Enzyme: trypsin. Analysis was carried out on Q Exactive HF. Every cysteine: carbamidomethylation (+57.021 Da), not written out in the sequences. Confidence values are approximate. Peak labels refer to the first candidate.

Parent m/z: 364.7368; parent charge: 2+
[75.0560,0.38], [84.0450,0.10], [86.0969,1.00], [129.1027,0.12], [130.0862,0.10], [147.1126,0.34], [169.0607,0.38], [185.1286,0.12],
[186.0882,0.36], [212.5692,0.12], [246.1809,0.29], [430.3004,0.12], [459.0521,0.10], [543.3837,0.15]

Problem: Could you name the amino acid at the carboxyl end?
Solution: Lysine, symbol K.

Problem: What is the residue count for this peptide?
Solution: Number of residues: 7.

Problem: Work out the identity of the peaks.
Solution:
- y1+ +K, 147.11
- y2+ +V, 246.18
- y4+ +AL, 430.30
- y5+ +L, 543.38
- b2+ +GQ, 186.09
- y1-H2O+, 129.10
- y1-NH3+, 130.09
- b2-NH3+, 169.06
- int LA, 185.13
- Q-NH3 immonium, 84.05
- L/I immonium, 86.10

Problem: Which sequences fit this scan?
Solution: GQLALVK
Posterior probability: 0.99

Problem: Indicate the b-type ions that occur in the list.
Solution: b2.

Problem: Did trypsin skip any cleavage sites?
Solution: No missed sites.

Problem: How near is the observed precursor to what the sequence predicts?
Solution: Calculated m/z 364.7369 implies an error of -0.2 ppm.